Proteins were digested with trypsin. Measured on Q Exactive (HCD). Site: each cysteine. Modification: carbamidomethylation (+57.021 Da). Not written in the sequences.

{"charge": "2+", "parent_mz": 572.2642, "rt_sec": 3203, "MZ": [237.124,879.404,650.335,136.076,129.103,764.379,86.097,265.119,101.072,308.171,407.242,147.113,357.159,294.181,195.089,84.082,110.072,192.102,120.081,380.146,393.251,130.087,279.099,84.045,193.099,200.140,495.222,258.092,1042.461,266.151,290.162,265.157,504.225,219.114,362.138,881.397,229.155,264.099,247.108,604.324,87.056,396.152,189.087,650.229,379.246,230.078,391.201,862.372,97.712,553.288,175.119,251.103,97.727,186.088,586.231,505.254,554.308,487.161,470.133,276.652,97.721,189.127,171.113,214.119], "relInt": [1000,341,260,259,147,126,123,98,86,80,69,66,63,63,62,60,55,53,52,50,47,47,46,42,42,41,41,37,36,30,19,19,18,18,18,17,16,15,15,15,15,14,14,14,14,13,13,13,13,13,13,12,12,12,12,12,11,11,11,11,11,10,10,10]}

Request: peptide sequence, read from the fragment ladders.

The neutral mass calculated from the precursor m/z 572.2642 and charge 2+ is 1142.514 Da.

y series, C-terminal end first, starting from the mass of water plus a proton (19.018):
y1 147.113: +128.095 = K
y2 294.181: +147.068 = F
y3 393.251: +99.070 = V
y4 553.288: +160.037 = C(+57.02)
y5 650.335: +97.047 = P
y6 764.379: +114.044 = N
y7 879.404: +115.025 = D
y8 1042.461: +163.057 = Y
Step from the final y ion to the whole peptide (MH+): 101.06 = T

The b series is read from the N-terminus and starts from a proton (1.007):
b2 265.119: +264.112 = a gap that could be T + Y
b3 380.146: +115.027 = D

Match: TYDNPCVFK, calculated mass 1142.507 Da.

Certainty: 0.99
Matched peaks:
* 147.113 = y1
* 294.181 = y2
* 393.251 = y3
* 553.288 = y4
* 650.335 = y5
* 764.379 = y6
* 879.404 = y7
* 1042.461 = y8
* 265.119 = b2
* 380.146 = b3
* 129.103 = y1-H2O
* 130.087 = y1-NH3
* 862.372 = y7-NH3
* 247.108 = b2-H2O
* 362.138 = b3-H2O
* 237.124 = a2
* 230.078 = DN internal
* 251.103 = YD-CO internal
* 258.092 = PC internal
* 279.099 = YD internal
* 357.159 = PCV internal
* 487.161 = DNPC internal
* 504.225 = PCVF internal
* 84.082 = imm K-NH3
* 87.056 = imm N
* 120.081 = imm F
* 136.076 = imm Y